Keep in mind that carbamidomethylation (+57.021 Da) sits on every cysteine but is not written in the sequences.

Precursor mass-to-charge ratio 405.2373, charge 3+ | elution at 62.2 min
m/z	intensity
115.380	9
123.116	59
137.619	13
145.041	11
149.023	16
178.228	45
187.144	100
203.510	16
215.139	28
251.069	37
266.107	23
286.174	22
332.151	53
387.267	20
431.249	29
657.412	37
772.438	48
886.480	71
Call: LTLNDLLHFK (strong)
PTMs: none
Molecular formula: C57H92N14O15
Mass error: +2.8 ppm
Cleavages seen: 4 of 9
Protein match: Regulatory protein zeste (z, P09956)
Residues: 277-286
Organism: Drosophila melanogaster
Observed mass: 1212.690 Da
Residues whose order the peaks leave open: L1-T2, L6-K10
Annotation:
187.144 a2
215.139 b2
657.412 y5
772.438 y6
886.480 y7

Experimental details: Organism(s): Drosophila melanogaster. Sample conditions: strain: S2 cells; material: nuclear extract; extract: immunoprecipitation eluate. The digesting enzyme was trypsin. Instrument of acquisition: Orbitrap Fusion Lumos.